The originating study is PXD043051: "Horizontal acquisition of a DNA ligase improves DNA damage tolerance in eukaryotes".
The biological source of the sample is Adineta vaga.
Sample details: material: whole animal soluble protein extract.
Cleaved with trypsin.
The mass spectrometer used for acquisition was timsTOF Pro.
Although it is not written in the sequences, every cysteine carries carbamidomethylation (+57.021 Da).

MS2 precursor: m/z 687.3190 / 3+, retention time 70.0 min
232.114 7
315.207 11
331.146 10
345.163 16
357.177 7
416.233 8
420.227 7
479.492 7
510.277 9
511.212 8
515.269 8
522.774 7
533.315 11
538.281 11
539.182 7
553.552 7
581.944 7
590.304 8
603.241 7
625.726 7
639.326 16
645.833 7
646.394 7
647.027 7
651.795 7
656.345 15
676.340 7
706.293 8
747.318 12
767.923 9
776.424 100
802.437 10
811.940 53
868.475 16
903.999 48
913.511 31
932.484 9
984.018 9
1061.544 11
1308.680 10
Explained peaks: 420.227 [y3]; 533.315 [y4]; 646.394 [y5]; 932.484 [y8]; 345.163 [b3]; 603.241 [b5]
Possible sequences:
  CIAEESFYQDGNLILCK (strong, 90%)
Mods: only the fixed ones
Molecular formula: C89H138N22O30S2
Calculated monoisotopic mass: 2058.9391 Da
Error: -1.9 ppm
Intensity explained: 10%
Measured neutral mass: 2058.935 Da
Order taken from the database: C1-A3, S6-Q9, D10-N12, L15-K17